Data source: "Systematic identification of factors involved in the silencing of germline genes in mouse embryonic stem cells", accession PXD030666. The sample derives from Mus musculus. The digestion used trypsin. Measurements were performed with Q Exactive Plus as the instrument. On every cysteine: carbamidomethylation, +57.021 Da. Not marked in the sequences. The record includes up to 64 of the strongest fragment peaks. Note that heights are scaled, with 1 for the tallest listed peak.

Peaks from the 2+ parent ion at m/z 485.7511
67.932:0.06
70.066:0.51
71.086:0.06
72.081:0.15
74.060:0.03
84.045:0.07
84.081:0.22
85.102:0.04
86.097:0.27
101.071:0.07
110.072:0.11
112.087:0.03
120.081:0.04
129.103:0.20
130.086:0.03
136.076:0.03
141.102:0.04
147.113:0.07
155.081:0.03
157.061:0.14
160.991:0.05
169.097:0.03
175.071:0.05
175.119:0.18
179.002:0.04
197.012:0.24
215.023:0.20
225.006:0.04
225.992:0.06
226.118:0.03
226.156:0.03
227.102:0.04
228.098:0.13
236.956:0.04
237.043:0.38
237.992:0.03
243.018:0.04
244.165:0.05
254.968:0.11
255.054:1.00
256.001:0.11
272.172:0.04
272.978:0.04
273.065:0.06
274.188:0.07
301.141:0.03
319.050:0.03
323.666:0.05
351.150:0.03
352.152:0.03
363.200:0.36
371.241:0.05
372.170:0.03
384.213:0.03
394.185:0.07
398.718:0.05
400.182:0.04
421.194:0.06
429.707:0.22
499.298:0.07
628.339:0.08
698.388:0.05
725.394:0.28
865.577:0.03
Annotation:
mz,ion
70.066,immonium P
363.200,y6++
725.394,y6
175.119,y1
72.081,immonium V
157.061,b2-H2O
228.098,b3-H2O
628.339,y5
101.071,immonium Q
84.045,immonium E-H2O
499.298,y4
175.071,b2
398.718,y7++
371.241,y3
272.172,y2
112.087,immonium R-NH3
Rank 1: SSAPEQVPR (prob. 99%)
Theoretical neutral mass: 969.4880 Da; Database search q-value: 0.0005; Protein: Centrosome-associated protein 350 (Cep350, E9Q309); Protein positions: 552-560; Order not shown by the fragments: none